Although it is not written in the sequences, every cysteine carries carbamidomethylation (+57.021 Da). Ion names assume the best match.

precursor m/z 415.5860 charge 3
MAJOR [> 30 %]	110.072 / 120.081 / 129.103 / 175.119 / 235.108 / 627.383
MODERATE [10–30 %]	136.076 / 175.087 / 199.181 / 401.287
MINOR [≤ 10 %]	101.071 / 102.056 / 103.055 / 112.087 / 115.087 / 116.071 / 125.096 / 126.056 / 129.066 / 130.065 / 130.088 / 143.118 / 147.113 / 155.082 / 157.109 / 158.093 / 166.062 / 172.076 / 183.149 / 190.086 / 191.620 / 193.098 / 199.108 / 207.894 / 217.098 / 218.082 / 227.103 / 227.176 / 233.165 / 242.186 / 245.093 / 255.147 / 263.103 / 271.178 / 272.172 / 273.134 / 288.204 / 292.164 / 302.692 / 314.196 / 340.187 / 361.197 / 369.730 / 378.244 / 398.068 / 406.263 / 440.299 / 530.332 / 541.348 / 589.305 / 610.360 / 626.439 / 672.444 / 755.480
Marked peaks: [(102.056, "imm E"), (112.087, "imm R-NH3"), (120.081, "imm F"), (157.109, "y1-H2O"), (158.093, "y1-NH3"), (175.119, "y1"), (199.108, "PE-CO internal"), (199.181, "LL-CO internal"), (227.103, "PE internal"), (227.176, "LL internal"), (235.108, "a2"), (242.186, "LK internal"), (245.093, "b2-H2O"), (263.103, "b2"), (271.178, "y2-NH3"), (288.204, "y2"), (314.196, "y5²⁺"), (340.187, "PEL internal"), (369.730, "y6-NH3²⁺"), (378.244, "y6²⁺"), (401.287, "y3"), (530.332, "y4"), (610.360, "y5-NH3"), (627.383, "y5"), (755.480, "y6")]
Interpretation: DFLLKPELLR isolated at M+1
Posterior probability: 0.90
Other candidates: SFAKALEIIPR (0.05)
Mods: none
Formula: C59H98N14O15
Monoisotopic mass: 1242.7336 Da
Explained intensity: 54%
Bond coverage: 7 of 9
Observed mass: 1243.736 Da (M+1 peak)

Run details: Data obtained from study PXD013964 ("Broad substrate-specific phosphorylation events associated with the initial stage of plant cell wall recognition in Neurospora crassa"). This one is from Neurospora crassa. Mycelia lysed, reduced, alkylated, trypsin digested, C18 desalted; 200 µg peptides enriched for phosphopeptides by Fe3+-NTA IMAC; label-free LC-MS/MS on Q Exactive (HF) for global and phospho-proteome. The protein sample was treated with trypsin for digestion.